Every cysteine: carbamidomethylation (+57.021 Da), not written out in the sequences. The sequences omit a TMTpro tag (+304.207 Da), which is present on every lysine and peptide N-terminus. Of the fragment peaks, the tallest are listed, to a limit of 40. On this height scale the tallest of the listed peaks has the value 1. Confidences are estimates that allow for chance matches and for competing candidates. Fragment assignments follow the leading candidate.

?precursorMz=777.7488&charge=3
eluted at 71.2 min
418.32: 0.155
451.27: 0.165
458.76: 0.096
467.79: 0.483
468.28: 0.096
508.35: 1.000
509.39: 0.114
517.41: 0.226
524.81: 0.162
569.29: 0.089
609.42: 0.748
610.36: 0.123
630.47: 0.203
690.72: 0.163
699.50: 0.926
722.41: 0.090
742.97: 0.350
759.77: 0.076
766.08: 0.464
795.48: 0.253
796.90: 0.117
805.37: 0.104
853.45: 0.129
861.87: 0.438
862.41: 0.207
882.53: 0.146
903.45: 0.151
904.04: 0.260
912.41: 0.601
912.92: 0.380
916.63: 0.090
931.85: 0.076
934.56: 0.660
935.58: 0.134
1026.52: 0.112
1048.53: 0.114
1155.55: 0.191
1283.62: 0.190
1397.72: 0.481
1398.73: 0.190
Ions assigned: 508.35: y2, 699.50: b10++, 609.42: y3, 934.56: y6, 912.41: b14++, 467.79: y6++, 1397.72: b10, 861.87: b13++, 795.48: b4, 1155.55: b8, 1283.62: b9, 1398.73: b10 13C, 451.27: y1, 524.81: y7++, 903.45: b14-H2O++, 882.53: b5, 935.58: y6 13C, 610.36: y3 13C, 1048.53: y7, 509.39: y2 13C, 1026.52: b7, 805.37: b12++, 916.63: y6-H2O, 722.41: y4, 569.29: b8-H2O++, 759.77: y12-H2O++, 931.85: b15-H2O++
Proposed sequence: EFTLSGSEQNPDLTGK
Assignment confidence: 99%
Other candidates: -
Calculated mass: 2330.2251 Da; Mass error: -0.2 ppm

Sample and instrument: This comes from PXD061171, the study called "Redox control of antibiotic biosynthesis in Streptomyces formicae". The biological source of the sample is Streptomyces formicae. Conditions of this sample: material: whole-cell biomass; medium: SFM agar; time: 5 days growth. Peptides were generated by digestion with trypsin. Spectra were recorded on Orbitrap Eclipse using CID fragmentation. MS2 resolution: low (0.5 m/z tolerance).